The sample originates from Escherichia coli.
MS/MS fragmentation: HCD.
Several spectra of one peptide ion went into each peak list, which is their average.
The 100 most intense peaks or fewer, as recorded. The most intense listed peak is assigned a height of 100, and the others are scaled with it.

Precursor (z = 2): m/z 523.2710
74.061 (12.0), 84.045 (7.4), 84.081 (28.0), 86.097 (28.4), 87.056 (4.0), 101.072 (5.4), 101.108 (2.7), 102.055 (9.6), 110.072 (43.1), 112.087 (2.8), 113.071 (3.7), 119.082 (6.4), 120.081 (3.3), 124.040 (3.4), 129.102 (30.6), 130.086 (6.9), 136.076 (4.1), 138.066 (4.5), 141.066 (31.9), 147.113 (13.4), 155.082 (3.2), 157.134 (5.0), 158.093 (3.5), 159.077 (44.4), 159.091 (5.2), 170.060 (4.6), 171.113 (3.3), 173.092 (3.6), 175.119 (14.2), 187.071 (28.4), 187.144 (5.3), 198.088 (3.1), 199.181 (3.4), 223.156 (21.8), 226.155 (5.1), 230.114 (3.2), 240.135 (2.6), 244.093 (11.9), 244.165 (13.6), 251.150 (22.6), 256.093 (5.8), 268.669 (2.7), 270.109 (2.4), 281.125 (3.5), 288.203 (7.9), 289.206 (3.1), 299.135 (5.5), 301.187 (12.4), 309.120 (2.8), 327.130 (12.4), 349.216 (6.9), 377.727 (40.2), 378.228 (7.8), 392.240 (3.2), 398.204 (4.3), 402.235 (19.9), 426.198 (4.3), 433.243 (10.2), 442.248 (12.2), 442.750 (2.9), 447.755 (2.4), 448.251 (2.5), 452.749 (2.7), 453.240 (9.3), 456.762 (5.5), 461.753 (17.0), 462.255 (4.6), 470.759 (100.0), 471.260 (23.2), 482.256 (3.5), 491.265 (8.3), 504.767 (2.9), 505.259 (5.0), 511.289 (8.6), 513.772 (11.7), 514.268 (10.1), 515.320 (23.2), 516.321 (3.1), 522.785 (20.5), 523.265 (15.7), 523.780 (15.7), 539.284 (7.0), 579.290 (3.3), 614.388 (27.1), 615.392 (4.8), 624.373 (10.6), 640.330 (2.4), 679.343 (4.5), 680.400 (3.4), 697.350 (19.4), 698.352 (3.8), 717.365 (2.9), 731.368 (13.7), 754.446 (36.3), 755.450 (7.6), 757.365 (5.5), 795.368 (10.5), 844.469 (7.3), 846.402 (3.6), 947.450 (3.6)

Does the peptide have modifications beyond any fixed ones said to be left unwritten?
Yes, this peptide has carbamidomethylation on M4.

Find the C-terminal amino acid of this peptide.
The residue is lysine (K).

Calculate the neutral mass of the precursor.
Taking the proton mass 1.00728 off the m/z and then multiplying by 2 gives 1044.527 Da.

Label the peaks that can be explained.
y(1) +K = 147.113, y(2) +P = 244.165, y(3) +G = 301.187, y(4) +T = 402.235, y(5) +L = 515.320, y(6) +V = 614.388, b(2) +GE = 187.071, b(3) +G = 244.093, y(1)-H2O = 129.102, y(1)-NH3 = 130.086, y(2)-H2O = 226.155, a(2) = 159.077, precursor^2+ = 523.265, imm T = 74.061, imm E-H2O = 84.045, imm K-NH3 = 84.081, imm L/I = 86.097, imm K = 101.108, imm E = 102.055, y(5) M+1 = 516.321, y(6) M+1 = 615.392

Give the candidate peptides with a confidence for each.
GEGM[Carbamidomethyl]VLTGPK
Probability correct: 95%
Other candidates: [Carbamidomethyl]-GEGMVLTGPK (prob. 5%)